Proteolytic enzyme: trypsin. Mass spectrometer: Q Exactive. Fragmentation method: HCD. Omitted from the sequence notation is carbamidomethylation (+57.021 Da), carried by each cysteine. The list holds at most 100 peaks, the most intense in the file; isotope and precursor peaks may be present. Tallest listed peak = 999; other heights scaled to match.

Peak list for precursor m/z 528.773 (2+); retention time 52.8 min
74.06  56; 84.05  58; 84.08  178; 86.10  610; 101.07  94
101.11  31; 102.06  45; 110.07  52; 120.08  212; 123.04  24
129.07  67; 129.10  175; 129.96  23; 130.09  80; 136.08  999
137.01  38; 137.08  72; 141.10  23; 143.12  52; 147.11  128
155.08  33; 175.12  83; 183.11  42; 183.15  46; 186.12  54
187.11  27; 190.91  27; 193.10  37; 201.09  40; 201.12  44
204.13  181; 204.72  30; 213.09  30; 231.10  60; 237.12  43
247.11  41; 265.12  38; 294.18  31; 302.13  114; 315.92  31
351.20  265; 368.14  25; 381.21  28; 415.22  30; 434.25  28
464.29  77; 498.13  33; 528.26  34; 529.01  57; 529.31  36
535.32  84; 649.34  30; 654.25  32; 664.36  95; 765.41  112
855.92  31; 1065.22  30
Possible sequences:
1. AGYTEALFGK - near certain
Intensity explained: 81% | Order not shown by the fragments: A1-G2
Assignments: 147.11 y1, 204.13 y2, 351.20 y3, 464.29 y4, 535.32 y5, 664.36 y6, 765.41 y7, 129.07 b2, 129.10 y1-H2O, 130.09 y1-NH3, 186.12 y2-H2O, 187.11 y2-NH3, 101.07 a2, 201.09 int(EA), 213.09 int(TE-H2O), 231.10 int(TE), 237.12 int(YT-CO), 247.11 int(YT-H2O), 265.12 int(YT), 302.13 int(TEA), 415.22 int(TEAL), 74.06 imm(T), 84.05 imm(E-H2O), 84.08 imm(K-NH3), 86.10 imm(L/I), 101.11 imm(K), 102.06 imm(E), 120.08 imm(F), 136.08 imm(Y), 137.08 imm(Y) isotope